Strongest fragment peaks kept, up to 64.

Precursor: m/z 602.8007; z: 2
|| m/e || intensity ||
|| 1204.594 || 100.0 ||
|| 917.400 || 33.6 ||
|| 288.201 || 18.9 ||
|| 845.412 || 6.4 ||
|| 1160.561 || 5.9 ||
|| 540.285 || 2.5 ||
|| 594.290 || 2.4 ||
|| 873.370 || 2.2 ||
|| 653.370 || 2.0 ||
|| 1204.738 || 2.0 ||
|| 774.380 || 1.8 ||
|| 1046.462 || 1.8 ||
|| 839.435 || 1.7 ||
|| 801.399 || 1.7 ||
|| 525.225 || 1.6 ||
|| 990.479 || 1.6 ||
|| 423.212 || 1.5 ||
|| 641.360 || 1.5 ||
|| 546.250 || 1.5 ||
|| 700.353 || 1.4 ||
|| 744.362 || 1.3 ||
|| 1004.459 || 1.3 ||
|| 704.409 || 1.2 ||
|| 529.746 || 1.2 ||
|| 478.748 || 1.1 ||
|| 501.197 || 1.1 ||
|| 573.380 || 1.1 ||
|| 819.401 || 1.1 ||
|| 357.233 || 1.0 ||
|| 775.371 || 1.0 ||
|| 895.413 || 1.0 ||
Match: TLEGELHDLR with a sodium ion in place of a proton (+21.982 Da) (unlocalised) 0.90
Species: Homo sapiens
Assigned peaks:
  1204.594 prec
  917.400 b8
  288.201 y2
  540.285 y4
  594.290 prec-NH3++
  653.370 y5
  839.435 y7
  990.479 y8

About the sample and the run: Sample: Homo sapiens. Proteins were cut into peptides with trypsin. Instrument for these spectra: timsTOF Pro. Where isotope peaks gave a fragment's charge, it was converted to its singly charged m/z.